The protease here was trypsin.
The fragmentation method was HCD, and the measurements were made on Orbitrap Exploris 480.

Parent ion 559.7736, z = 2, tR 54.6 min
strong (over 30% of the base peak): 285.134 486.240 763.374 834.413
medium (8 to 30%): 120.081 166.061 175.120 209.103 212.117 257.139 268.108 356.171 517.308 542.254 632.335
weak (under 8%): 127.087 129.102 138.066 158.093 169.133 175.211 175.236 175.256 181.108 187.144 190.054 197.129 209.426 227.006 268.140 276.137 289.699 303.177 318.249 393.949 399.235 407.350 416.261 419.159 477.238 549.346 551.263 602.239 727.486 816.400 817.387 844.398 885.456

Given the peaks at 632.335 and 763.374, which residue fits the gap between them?
Here the gap is 131.039, a match for methionine (M) with its residue mass of 131.040.

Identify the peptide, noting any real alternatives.
FHAMDTLQR
ID confidence: secure

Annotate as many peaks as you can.
120.081 immonium F | 158.093 y1-NH3 | 175.120 y1 | 181.108 HA-CO internal | 209.103 HA internal | 257.139 a2 | 285.134 b2 | 303.177 y2 | 356.171 b3 | 399.235 y3-NH3 | 416.261 y3 | 419.159 AMDT internal | 477.238 y8-H2O^2 | 486.240 y8^2 | 517.308 y4 | 551.263 precursor-NH3^2 | 602.239 b5 | 632.335 y5 | 763.374 y6 | 816.400 y7-H2O | 817.387 y7-NH3 | 834.413 y7